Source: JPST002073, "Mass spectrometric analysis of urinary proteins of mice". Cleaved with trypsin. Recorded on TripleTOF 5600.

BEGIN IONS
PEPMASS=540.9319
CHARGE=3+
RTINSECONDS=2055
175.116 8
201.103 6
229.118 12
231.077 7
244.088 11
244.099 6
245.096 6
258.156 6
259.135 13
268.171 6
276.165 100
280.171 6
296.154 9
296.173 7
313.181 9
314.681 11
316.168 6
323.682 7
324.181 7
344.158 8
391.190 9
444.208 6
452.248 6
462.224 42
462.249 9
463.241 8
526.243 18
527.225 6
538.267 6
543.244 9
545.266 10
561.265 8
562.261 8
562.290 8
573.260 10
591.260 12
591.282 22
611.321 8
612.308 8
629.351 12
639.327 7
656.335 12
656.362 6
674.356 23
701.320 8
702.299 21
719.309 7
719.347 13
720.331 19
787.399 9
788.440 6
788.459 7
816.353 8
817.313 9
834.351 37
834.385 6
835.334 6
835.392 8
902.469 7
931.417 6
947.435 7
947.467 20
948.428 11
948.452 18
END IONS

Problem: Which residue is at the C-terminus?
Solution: Arginine (R)

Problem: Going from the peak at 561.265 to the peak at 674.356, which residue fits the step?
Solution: The distance between the peaks is 113.091, which fits the residue mass of leucine or isoleucine (L/I), 113.084.

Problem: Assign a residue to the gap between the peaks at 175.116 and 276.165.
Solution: A gap of 101.049 fits threonine (T), residue mass 101.048.

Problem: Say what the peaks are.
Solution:
175.116 y_1
229.118 int(LD)
258.156 y_2-H2O
259.135 y_2-NH3
276.165 y_2
296.154 b_3-NH3
313.181 b_3
391.190 y_3
444.208 y_4-H2O
462.224 y_4
543.244 b_5-H2O
561.265 b_5
573.260 y_5-H2O
591.282 y_5
656.335 b_6-H2O
674.356 b_6
701.320 y_6-H2O
702.299 y_6-NH3
816.353 y_7-H2O
817.313 y_7-NH3
834.351 y_7
902.469 b_8
947.435 y_8

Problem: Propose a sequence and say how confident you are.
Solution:
* QAIM(+15.99)TILDQEADTR	0.99

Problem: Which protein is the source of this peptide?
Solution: Meprin A subunit alpha (Mep1a, P28825), residues 506 to 519.

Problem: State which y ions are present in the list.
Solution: y1, y2, y3, y4, y5, y7 and y8.

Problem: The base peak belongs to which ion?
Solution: For m/z 276.165, the assignment is y_2: the last 2 residues (TR), charge 1+.